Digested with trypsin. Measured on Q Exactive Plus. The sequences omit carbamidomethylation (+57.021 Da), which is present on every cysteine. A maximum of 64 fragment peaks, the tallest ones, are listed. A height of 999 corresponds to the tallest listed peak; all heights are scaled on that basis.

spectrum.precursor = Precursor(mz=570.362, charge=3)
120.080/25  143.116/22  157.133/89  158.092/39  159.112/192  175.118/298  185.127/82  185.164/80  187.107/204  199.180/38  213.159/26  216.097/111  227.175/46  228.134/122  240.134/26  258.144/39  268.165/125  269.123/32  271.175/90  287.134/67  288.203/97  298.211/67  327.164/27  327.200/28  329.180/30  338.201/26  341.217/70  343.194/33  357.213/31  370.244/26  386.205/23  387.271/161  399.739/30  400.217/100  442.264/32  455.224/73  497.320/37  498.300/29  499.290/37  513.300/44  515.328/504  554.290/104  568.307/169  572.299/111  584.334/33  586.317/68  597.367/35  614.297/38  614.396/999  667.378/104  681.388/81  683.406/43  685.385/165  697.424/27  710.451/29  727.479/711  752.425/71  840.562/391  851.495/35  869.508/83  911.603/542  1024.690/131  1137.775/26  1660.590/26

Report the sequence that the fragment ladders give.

Neutral mass 1708.064 Da (precursor m/z 570.362, 3+).

Start at 19.018 (water plus a proton) and follow the y series from the C-terminus:
y1 175.118: +156.100 = R
y2 288.203: +113.085 = L/I
y3 387.271: +99.068 = V
y4 515.328: +128.057 = Q
y5 614.396: +99.068 = V
y6 727.479: +113.083 = L/I
y7 840.562: +113.083 = L/I
y8 911.603: +71.041 = A
y9 1024.690: +113.087 = L/I
y10 1137.775: +113.085 = L/I
Step from the final y ion to the whole peptide (MH+): 571.30 = a gap that this step does not resolve

b series, read from the N-terminus, starting from a proton (1.007):
b2 187.107: +186.100 = a gap consistent with S + V
b4 357.213: +170.106 = a gap consistent with A + V, or G + L/I
b6 572.299: +215.086 = a gap consistent with N + T, or Q + S
b7 685.385: +113.086 = L/I
b9 869.508: +184.123 = a gap consistent with A + L/I

Reading, N- to C-terminus: {186.100}{170.106}{215.086}LLALLVQVLR (unresolved stretches are given as masses). Any L could be I.

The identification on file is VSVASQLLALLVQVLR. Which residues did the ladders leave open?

The gap of 186.100 is VS, calculated 186.100.
The gap of 170.106 is VA, calculated 170.106.
The gap of 215.086 is SQ, calculated 215.091.
Total: 1708.061 Da calculated, 1708.064 Da from the precursor.

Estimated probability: 99%
Fragment assignments:
y(5)+	614.40
y(6)+	727.48
y(8)+	911.60
y(4)+	515.33
y(7)+	840.56
y(1)+	175.12
b(2)+	187.11
a(2)+	159.11
b(7)+	685.39
y(3)+	387.27
y(9)+	1024.69
b(3)-H2O+	268.17
internal VQ	228.13
b(6)+	572.30
internal SQ	216.10
b(7)-H2O+	667.38
b(6)-H2O+	554.29
internal ASQL	400.22
y(2)+	288.20
y(2)-NH3+	271.18
internal LA-CO	157.13
b(9)+	869.51
internal LA	185.13
internal LV-CO	185.16
internal LVQ	341.22
internal ASQ	287.13
internal LLA	298.21
internal LL	227.18
internal SVA	258.14
y(1)-NH3+	158.09
internal LL-CO	199.18
y(4)-H2O+	497.32
y(5)-NH3+	597.37
b(9)-H2O+	851.50
internal ASQ-H2O	269.12
internal SQLL	442.26
b(4)+	357.21
internal SQL	329.18
y(4)-NH3+	498.30
y(6)-NH3+	710.45
internal VQV	327.20
internal LV	213.16
y(10)+	1137.78
y(3)-NH3+	370.24
internal SVA-H2O	240.13
internal VASQ	386.21